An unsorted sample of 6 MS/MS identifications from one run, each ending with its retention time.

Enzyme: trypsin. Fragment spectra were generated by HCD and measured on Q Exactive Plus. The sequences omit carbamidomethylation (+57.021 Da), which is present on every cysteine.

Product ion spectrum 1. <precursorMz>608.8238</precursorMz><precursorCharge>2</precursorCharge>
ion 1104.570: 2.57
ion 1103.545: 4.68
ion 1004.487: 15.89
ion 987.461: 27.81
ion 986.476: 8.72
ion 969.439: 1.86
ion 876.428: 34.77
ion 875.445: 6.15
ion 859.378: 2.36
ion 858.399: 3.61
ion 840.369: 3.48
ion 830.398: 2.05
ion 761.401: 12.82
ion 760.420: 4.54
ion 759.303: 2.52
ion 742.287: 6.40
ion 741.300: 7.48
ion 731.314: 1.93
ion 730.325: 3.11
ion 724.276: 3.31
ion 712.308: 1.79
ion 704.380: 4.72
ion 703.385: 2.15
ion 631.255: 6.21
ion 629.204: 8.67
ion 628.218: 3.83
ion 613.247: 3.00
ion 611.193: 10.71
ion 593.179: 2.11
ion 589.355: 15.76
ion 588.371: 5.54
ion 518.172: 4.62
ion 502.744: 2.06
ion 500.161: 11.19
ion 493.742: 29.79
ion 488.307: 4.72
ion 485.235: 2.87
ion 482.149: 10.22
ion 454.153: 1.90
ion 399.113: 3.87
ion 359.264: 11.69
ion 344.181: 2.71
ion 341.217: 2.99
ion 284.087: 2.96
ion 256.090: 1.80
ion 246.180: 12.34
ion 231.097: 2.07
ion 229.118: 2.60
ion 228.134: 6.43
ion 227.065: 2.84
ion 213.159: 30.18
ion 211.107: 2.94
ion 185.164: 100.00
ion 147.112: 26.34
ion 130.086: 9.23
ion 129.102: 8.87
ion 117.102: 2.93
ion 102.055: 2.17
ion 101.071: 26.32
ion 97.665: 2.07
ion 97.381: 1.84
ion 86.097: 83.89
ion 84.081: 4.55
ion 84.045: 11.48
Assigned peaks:
- 147.11: y1 +K
- 246.18: y2 +V
- 359.26: y3 +L
- 488.31: y4 +Q[Deamidated]
- 589.36: y5 +T
- 704.38: y6 +D
- 761.40: y7 +G
- 876.43: y8 +N[Deamidated]
- 1004.49: y9 +Q
- 502.74: y9++
- 1103.55: y10 +V
- 213.16: b2 +IV
- 341.22: b3 +Q
- 129.10: y1-H2O
- 130.09: y1-NH3
- 344.18: y6-NH3++
- 986.48: y9-H2O
- 987.46: y9-NH3
- 493.74: y9-H2O++
- 712.31: b7-NH3
- 840.37: b8-H2O
- 185.16: a2
- 228.13: VQ internal
- 231.10: TQ[Deamidated] internal
- 84.05: imm Q-NH3
- 84.08: imm K-NH3
- 86.10: imm L/I
- 101.07: imm Q
Top candidate: IVQN[Deamidated]GDTQ[Deamidated]LVK (very high)
Retention time: 44.0 min

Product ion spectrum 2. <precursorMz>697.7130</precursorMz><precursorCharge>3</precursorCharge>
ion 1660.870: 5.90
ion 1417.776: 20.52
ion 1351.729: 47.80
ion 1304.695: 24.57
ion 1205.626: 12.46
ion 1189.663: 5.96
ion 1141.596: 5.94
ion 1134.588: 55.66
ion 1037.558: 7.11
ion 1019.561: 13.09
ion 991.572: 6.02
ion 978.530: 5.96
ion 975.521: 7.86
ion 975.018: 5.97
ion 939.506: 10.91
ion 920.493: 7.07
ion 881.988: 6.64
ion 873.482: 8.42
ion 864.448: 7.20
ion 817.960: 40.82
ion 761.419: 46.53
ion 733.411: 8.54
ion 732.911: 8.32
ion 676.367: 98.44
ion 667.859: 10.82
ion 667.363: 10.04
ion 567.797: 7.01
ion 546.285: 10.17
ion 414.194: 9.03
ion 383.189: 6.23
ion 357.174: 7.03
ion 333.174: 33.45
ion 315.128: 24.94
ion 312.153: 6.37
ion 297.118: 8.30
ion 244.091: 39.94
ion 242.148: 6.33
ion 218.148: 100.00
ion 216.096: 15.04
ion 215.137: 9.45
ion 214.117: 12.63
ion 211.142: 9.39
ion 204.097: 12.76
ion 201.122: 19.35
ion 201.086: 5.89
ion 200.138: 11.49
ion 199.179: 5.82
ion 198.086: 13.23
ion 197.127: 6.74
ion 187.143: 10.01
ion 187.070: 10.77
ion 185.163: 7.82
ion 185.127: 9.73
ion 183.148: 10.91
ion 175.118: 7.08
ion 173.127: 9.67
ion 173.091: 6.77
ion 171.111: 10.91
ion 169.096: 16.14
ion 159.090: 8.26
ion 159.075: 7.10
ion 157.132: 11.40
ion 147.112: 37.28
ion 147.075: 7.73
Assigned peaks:
- 147.11: y1 +K
- 218.15: y2 +A
- 333.17: y3 +N[Deamidated]
- 546.29: y6 +GGV
- 978.53: y9 +RYL
- 1141.60: y10 +Y
- 1351.73: y12 +PL
- 676.37: y12++
- 732.91: y13++ +I
- 761.42: y14++ +G
- 817.96: y15++ +L
- 881.99: y16++ +Q
- 939.51: y17++ +N[Deamidated]
- 975.02: y18++ +A
- 214.12: b3 +AAA
- 200.14: y2-H2O
- 201.12: y2-NH3
- 667.86: y12-NH3++
- 873.48: y16-NH3++
- 159.08: AN[Deamidated]-CO internal
- 171.11: LG internal
- 183.15: IP-CO internal
- 187.07: AN[Deamidated] internal
- 211.14: IP internal
- 216.10: N[Deamidated]Q-CO internal
- 242.15: QL internal
- 244.09: N[Deamidated]Q internal
- 315.13: AN[Deamidated]Q internal
- 357.17: N[Deamidated]QL internal
- 414.19: N[Deamidated]QLG internal
- 733.41: y13++ isotope
- 975.52: y18++ isotope
Top candidate: AAAN[Deamidated]QLGIPLYRYLGGVN[Deamidated]AK (high) / AAANQ[Deamidated]LGIPLYRYLGGVN[Deamidated]AK (very low)
These differ only in where the modification sits.
Retention time: 108.7 min

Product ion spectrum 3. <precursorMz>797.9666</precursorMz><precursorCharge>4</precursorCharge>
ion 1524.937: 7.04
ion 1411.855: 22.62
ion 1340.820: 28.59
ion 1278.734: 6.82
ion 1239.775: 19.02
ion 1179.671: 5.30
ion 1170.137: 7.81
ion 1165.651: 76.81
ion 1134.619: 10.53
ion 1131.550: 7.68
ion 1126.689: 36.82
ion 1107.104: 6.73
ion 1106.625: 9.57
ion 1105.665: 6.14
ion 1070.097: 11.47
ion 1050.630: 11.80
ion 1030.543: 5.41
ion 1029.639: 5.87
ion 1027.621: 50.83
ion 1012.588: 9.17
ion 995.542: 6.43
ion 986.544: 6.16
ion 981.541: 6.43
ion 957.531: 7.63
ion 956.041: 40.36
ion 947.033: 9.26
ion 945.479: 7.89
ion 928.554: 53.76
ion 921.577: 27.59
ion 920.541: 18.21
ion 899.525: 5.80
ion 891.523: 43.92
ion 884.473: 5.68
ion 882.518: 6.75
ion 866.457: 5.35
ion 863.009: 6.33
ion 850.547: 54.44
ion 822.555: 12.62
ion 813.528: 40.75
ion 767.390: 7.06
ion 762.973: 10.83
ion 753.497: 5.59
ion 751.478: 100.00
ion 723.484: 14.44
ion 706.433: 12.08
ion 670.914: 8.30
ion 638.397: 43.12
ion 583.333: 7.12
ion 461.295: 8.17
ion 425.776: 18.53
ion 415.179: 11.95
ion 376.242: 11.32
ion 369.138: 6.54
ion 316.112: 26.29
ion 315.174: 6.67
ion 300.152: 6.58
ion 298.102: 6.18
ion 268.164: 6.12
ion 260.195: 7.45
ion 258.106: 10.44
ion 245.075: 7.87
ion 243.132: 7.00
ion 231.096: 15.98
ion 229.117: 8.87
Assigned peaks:
- 260.20: y2 +LK
- 813.53: y7
- 928.55: y8 +N[Deamidated]
- 1027.62: y9 +V
- 1126.69: y10 +V
- 1239.78: y11 +L
- 1340.82: y12 +T
- 670.91: y12++
- 1411.86: y13 +A
- 706.43: y13++
- 1524.94: y14 +L
- 762.97: y14++
- 863.01: y16++ +EA
- 891.52: y17++ +G
- 956.04: y18++ +E
- 1012.59: y19++ +I
- 1070.10: y20++ +D
- 1134.62: y21++ +E
- 1170.14: y22++ +A
- 315.17: b3 +ASR
- 638.40: b6 +PLL
- 751.48: b7 +I
- 376.24: b7++
- 850.55: b8 +V
- 425.78: b8++
- 921.58: b9 +A
- 461.30: b9++
- 1050.63: b10 +E
- 1165.65: b11 +D
- 583.33: b11++
- 1278.73: b12 +I
- 882.52: y17-H2O++
- 947.03: y18-H2O++
- 723.48: a7
- 822.56: a8
- 229.12: DI internal
- 243.13: IE internal
- 245.08: ED internal
- 258.11: GEA internal
- 298.10: AED-H2O internal
- 300.15: VAE internal
- 316.11: AED internal
- 415.18: VAED internal
Top candidate: ASRPLLIVAEDIEGEALATLVVN[Deamidated]NIRGILK (high)
Retention time: 130.0 min

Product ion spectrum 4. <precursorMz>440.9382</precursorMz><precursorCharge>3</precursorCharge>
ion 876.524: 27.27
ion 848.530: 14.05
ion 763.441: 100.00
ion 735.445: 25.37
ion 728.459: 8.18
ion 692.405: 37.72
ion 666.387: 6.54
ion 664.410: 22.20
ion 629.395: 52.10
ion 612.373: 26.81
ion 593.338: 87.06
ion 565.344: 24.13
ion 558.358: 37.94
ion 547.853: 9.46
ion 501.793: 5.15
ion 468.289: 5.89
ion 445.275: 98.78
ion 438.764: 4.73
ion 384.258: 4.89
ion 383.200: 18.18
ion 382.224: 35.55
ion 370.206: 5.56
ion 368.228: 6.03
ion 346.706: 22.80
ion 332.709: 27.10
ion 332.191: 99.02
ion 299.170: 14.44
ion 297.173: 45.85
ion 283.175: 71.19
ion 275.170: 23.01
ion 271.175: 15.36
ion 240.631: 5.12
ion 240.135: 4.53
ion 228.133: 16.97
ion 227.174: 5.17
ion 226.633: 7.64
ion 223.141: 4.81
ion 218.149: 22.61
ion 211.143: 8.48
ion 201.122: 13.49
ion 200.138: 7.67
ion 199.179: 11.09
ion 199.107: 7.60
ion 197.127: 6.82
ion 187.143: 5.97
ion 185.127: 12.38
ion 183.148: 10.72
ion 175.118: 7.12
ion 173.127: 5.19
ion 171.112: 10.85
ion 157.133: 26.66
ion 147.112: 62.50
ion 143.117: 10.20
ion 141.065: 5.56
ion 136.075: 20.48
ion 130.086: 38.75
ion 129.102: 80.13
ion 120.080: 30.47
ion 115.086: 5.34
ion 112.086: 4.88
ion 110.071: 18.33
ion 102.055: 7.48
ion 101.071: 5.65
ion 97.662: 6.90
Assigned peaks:
- 147.11: y1 +K
- 218.15: y2 +A
- 275.17: y3 +G
- 332.19: y4 +G
- 445.28: y5 +L
- 223.14: y5++
- 558.36: y6 +I
- 629.40: y7 +A
- 728.46: y8 +V
- 547.85: y11++ +RPL
- 612.37: y12++ +E
- 383.20: b3 +PER
- 240.63: b4++ +P
- 593.34: b5 +L
- 297.17: b5++
- 692.41: b6 +V
- 346.71: b6++
- 763.44: b7 +A
- 382.22: b7++
- 876.52: b8 +I
- 438.76: b8++
- 129.10: y1-H2O
- 130.09: y1-NH3
- 200.14: y2-H2O
- 201.12: y2-NH3
- 199.11: a2
- 565.34: a5
- 664.41: a6
- 735.45: a7
- 848.53: a8
- 143.12: VA-CO internal
- 157.13: AI-CO internal
- 171.11: VA internal
- 183.15: PL-CO internal
- 185.13: AI internal
- 199.18: IL-CO internal
- 211.14: PL internal
- 227.17: IL internal
- 228.13: LGG internal
- 299.17: LGGA internal
- 102.06: imm E
- 112.09: imm R-NH3
Top candidate: PERPLVAILGGAK (very high)
Retention time: 82.7 min

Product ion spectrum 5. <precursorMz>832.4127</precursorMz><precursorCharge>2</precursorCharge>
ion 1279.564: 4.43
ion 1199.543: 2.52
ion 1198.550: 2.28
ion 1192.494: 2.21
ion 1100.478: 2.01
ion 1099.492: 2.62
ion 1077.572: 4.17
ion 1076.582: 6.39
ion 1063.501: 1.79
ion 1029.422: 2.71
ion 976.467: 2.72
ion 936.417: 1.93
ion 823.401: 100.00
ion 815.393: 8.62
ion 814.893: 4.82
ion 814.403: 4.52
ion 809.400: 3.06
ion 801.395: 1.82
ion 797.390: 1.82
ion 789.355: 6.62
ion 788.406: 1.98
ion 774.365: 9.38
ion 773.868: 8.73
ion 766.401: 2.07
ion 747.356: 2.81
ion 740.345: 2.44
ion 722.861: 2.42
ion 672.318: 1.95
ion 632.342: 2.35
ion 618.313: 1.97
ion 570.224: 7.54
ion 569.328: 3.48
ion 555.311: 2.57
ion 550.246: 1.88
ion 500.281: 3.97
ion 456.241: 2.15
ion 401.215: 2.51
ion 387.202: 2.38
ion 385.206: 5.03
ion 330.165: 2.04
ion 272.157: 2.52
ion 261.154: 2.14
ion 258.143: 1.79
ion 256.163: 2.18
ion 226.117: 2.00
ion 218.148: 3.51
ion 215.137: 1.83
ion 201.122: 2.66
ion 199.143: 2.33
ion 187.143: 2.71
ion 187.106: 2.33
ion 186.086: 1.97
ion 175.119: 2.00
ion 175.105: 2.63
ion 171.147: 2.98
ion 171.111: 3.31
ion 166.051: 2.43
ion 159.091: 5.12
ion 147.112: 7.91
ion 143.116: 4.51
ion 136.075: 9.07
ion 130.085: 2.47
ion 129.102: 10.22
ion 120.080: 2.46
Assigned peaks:
- 147.11: y1 +K
- 218.15: y2 +A
- 740.35: y6
- 976.47: y8 +HV
- 1063.50: y9 +S
- 1279.56: y11 +N[Deamidated]T
- 747.36: y13++ +TI
- 171.11: b2 +GI
- 272.16: b3 +T
- 129.10: y1-H2O
- 130.09: y1-NH3
- 201.12: y2-NH3
- 1198.55: b11-H2O
- 1199.54: b11-NH3
- 143.12: a2
- 823.40: p-H2O++
- 187.14: IT-CO internal
- 215.14: IT internal
- 330.17: TIN[Deamidated] internal
- 136.08: imm Y
Top candidate: GITIN[Deamidated]TSHVEYETAK (high)
Retention time: 62.6 min

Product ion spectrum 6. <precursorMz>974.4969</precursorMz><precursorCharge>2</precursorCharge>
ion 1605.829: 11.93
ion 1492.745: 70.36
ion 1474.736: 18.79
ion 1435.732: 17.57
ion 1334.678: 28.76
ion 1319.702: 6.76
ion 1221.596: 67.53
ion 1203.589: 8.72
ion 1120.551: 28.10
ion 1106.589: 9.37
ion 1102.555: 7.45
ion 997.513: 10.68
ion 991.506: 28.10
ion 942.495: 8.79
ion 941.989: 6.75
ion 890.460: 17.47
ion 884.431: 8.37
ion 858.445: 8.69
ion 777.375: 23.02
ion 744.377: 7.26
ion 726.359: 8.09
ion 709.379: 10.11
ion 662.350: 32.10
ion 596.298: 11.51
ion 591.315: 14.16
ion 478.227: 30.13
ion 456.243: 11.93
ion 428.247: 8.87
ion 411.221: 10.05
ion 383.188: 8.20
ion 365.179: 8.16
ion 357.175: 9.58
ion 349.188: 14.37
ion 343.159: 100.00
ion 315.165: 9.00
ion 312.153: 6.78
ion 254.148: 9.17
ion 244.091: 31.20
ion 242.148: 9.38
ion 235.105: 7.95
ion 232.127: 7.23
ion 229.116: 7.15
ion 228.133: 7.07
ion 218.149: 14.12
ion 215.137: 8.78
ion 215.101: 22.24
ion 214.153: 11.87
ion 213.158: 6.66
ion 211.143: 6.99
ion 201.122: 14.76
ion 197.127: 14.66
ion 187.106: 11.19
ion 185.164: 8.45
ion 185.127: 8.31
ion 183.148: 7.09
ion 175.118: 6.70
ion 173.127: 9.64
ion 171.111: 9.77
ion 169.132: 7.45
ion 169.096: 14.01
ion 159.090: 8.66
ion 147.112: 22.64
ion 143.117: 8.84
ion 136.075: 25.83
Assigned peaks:
- 147.11: y1 +K
- 218.15: y2 +A
- 349.19: y3 +M
- 478.23: y4 +E
- 591.32: y5 +I
- 662.35: y6 +A
- 777.38: y7 +D
- 890.46: y8 +L
- 991.51: y9 +T
- 1120.55: y10 +E
- 1221.60: y11 +T
- 1334.68: y12 +L
- 1435.73: y13 +T
- 1492.75: y14 +G
- 1605.83: y15 +I
- 215.10: b2 +VN[Deamidated]
- 343.16: b3 +Q
- 456.24: b4 +I
- 201.12: y2-NH3
- 1203.59: y11-H2O
- 1474.74: y14-H2O
- 858.45: y16-H2O++
- 596.30: b6-H2O
- 709.38: b7-H2O
- 187.11: a2
- 315.17: a3
- 428.25: a4
- 143.12: IG-CO internal
- 171.11: IG internal
- 185.13: AI internal
- 197.13: TL-H2O internal
- 214.15: QI-CO internal
- 215.14: TL internal
- 229.12: LD internal
- 242.15: QI internal
- 244.09: N[Deamidated]Q internal
- 357.18: N[Deamidated]QI internal
Top candidate: VN[Deamidated]QIGTLTETLDAIEMAK (high)
Retention time: 118.8 min